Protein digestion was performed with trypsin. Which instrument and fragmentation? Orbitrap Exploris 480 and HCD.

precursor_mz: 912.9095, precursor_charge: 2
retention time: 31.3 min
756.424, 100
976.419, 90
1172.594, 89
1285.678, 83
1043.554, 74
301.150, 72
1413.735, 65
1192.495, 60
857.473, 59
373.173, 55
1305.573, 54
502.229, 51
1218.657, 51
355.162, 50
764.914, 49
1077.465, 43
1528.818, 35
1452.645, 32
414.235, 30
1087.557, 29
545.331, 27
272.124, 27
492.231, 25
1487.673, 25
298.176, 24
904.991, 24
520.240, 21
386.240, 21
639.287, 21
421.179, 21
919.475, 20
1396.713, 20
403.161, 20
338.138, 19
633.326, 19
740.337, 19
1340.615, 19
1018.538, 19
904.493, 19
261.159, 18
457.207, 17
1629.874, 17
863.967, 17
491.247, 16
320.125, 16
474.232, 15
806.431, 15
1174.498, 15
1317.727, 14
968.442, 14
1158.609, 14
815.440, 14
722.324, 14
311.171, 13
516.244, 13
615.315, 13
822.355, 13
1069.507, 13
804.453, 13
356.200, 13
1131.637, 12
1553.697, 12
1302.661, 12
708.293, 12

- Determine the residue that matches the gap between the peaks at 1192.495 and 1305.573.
  Gap: 113.078 | Match: leucine or isoleucine (L/I) | Residue mass: 113.084

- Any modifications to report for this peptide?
  The answer is no.

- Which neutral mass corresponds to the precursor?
  The expression (m/z − 1.00728) × 2 evaluates to 1823.804 Da.

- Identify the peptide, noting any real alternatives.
  GDVTFLDTPGHEAFTSM
Confidence: 0.99

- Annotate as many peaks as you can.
  272.124: b_3
320.125: y_3-H2O
338.138: y_3
355.162: b_4-H2O
373.173: b_4
502.229: b_5-H2O
520.240: b_5
615.315: b_6-H2O
633.326: b_6
639.287: internal PGHEAF
976.419: y_9
1077.465: y_10
1192.495: y_11
1305.573: y_12
1340.615: b_13
1452.645: y_13
1487.673: b_14
1553.697: y_14